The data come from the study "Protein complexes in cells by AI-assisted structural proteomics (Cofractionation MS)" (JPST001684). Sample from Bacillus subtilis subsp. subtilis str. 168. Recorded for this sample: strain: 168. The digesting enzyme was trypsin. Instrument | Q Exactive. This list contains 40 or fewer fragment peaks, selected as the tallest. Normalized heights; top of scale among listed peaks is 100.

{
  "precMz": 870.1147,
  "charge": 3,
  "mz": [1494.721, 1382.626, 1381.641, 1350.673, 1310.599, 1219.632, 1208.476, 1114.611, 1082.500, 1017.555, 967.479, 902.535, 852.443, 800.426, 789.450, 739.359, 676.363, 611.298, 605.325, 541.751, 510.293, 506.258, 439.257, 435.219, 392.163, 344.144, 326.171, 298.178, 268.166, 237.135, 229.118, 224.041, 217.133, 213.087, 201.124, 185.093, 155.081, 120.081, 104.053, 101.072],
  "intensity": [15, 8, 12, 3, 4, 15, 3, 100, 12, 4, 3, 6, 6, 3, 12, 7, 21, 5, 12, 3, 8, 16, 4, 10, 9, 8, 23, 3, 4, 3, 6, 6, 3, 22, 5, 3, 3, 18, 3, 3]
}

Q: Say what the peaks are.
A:
mz,ion
435.219,y5
506.258,y6
605.325,y7
676.363,y8
789.450,y9
902.535,y10
1017.555,y11
1114.611,y12
237.135,b2
611.298,b6
739.359,b7
852.443,b8
967.479,b9
1082.500,b10
541.751,b10²⁺
1310.599,b12
1381.641,b13
1494.721,b14
185.093,internal PD-CO
201.124,internal LD-CO
213.087,internal PD
229.118,internal LD
326.171,internal IPD
344.144,internal LDD
439.257,internal IPDI
510.293,internal PDIIA
101.072,immonium Q
104.053,immonium M

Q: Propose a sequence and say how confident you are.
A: VHSVGMQLDDIDAIPDIIAVAGGSSK
Certainty: 99%

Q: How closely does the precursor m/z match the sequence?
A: Calculated m/z: 870.1144; error: +0.3 ppm.

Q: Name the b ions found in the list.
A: b2, b6, b7, b8, b9, b10, b12, b13 and b14.